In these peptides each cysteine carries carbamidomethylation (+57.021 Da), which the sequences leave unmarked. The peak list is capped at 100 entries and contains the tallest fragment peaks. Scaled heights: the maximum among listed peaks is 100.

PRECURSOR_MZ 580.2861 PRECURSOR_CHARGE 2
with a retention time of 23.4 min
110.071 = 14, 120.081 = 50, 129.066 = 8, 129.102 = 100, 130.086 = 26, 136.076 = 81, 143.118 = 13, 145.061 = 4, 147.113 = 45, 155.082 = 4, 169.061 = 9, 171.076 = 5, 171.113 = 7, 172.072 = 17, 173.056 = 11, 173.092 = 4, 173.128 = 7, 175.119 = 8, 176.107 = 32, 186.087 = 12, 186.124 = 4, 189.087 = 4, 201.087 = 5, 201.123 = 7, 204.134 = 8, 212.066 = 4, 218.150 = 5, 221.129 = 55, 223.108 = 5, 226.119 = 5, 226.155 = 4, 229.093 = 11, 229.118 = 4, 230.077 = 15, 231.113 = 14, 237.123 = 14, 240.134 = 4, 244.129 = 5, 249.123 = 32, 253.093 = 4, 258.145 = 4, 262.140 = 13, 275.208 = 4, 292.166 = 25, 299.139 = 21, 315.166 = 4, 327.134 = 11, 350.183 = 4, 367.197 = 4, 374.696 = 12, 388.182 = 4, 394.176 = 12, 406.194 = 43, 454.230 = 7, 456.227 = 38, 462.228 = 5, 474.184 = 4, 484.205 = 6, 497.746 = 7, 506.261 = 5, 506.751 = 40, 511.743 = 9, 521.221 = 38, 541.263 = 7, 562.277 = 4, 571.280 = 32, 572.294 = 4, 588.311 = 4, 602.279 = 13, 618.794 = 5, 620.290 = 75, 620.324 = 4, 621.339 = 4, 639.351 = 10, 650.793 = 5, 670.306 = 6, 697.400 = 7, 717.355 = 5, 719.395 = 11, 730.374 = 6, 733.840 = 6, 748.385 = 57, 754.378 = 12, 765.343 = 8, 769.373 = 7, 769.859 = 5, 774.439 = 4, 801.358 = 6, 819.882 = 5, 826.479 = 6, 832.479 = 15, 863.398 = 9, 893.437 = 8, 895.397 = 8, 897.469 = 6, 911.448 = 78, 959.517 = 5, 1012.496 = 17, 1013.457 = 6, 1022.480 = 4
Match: FTYKVDGSDK
Assignment confidence: 99%
Mods: none
Formula: C52H78N12O18
Mass error: +1.7 ppm
Backbone bonds with an ion: 8 of 9
Precursor neutral mass: 1158.558 Da
Order not fixed by the main ion series: G7-S8
Peak assignments: y1 (147.113) | y2 (262.140) | y4 (406.194) | y5 (521.221) | y6 (620.290) | y7 (748.385) | y7++ (374.696) | y8 (911.448) | y8++ (456.227) | y9 (1012.496) | y9++ (506.751) | b2 (249.123) | b5 (639.351) | b6 (754.378) | b9 (1013.457) | y1-H2O (129.102) | y1-NH3 (130.086) | y2-H2O (244.129) | y4-H2O (388.182) | y6-H2O (602.279) | y7-H2O (730.374) | y8-H2O (893.437) | y9-H2O++ (497.746) | b2-H2O (231.113) | b3-H2O (394.176) | b5-H2O (621.339) | a2 (221.129) | precursor-H2O++ (571.280) | internal GS (145.061) | internal DG (173.056) | internal YK (292.166) | internal YKVD (506.261) | immonium F (120.081) | immonium Y (136.076)

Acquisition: Species listed for the study: Sulfurospirillum multivorans and Sulfurospirillum cavolei NBRC 109482. Recorded for this sample: material: cells; extract: crude extract, short SDS gel cleanup. The digesting enzyme was trypsin. Which instrument and fragmentation? Orbitrap Fusion and HCD.